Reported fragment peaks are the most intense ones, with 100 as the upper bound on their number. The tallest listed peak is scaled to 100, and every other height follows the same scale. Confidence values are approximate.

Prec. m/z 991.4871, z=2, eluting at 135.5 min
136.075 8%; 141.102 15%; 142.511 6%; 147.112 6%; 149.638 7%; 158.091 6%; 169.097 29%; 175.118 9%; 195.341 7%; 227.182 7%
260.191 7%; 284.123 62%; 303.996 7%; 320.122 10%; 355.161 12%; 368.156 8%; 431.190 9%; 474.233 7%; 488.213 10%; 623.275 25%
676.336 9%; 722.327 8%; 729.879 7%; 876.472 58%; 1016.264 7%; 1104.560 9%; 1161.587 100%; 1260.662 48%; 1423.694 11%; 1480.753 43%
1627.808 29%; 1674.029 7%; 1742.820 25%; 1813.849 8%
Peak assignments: 175.118 [y(1) +R], 676.336 [y(5)], 876.472 [y(7) +SI], 1104.560 [y(9) +ID], 1161.587 [y(10) +G], 1260.662 [y(11) +V], 1480.753 [y(13) +GY], 1627.808 [y(14) +F], 1742.820 [y(15) +D], 1813.849 [y(16) +A], 169.097 [b(2) +AP], 355.161 [b(4) +AD], 722.327 [b(7) +FGY], 158.091 [y(1)-NH3], 141.102 [a(2)], 284.123 [internal PAD], 320.122 [internal DFG], 368.156 [internal FGY], 431.190 [internal PADF], 488.213 [internal PADFG], 136.075 [immonium Y]
Proposed peptide: APADFGYVGIDSILEQMR - 99%
Modified residues: none; Calculated monoisotopic mass: 1980.9615 Da; Share of listed intensity explained: 82%; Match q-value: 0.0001; Protein match: Septin-type G domain-containing protein (SEPTIN9, A0ABI8A1R4); Location: 340-357

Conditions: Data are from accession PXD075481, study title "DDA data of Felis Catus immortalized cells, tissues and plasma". Organism of origin: Felis catus. Protease: trypsin. The peptide ions were fragmented by HCD; the mass spectrometer was Q Exactive HF.